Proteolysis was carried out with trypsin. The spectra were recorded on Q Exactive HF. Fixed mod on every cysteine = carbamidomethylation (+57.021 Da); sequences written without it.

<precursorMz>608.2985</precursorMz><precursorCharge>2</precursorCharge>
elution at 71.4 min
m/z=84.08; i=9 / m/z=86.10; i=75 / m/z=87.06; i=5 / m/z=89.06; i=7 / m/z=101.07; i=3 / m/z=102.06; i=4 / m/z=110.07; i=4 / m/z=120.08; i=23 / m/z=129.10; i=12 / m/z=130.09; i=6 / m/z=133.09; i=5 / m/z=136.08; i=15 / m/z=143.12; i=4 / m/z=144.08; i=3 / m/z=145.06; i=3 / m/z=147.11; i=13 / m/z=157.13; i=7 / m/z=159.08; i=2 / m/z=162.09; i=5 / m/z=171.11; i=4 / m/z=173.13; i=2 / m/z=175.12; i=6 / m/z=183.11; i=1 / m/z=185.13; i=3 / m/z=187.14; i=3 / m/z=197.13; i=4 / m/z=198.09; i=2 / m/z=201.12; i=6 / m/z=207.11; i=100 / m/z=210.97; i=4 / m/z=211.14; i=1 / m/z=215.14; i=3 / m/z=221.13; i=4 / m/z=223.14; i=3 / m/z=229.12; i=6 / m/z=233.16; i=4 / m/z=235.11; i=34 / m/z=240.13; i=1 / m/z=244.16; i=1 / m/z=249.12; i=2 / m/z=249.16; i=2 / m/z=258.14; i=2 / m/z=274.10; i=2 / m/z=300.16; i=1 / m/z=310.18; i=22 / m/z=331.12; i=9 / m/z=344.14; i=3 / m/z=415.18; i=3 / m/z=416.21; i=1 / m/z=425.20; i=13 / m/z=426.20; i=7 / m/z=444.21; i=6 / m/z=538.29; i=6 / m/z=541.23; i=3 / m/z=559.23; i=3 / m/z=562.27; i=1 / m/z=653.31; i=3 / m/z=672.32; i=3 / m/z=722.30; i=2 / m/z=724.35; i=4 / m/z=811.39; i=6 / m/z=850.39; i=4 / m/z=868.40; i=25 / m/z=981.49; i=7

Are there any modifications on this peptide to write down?
No reportable modification.

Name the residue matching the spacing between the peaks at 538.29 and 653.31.
Spacing 115.02 -> aspartate (D), residue mass 115.03.

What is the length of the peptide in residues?
Peptide length = 11 residues.

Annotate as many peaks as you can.
y(1)+ +K 147.11
y(2)+ +Y 310.18
y(3)+ +D 425.20
y(4)+ +I 538.29
y(5)+ +D 653.31
y(6)+ +A 724.35
y(7)+ +S 811.39
y(8)+ +G 868.40
y(9)+ +I 981.49
b(2)+ +SF 235.11
y(1)-H2O+ 129.10
y(1)-NH3+ 130.09
y(8)-H2O+ 850.39
y(8)-NH3++ 426.20
a(2)+ 207.11
internal-IG-CO 143.12
internal-GS 145.06
internal-SA 159.08
internal-IG 171.11
internal-DI-CO 201.12
internal-DI 229.12
internal-IGS-H2O 240.13
internal-IGS 258.14
internal-SAD 274.10
internal-ADI 300.16
internal-GSAD 331.12
internal-DID 344.14
internal-ADID 415.18
imm K-NH3 84.08
imm L/I 86.10
imm F 120.08
imm Y 136.08

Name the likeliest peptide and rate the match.
SFIGSADIDYK
Assignment confidence: near certain

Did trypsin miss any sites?
Zero missed sites.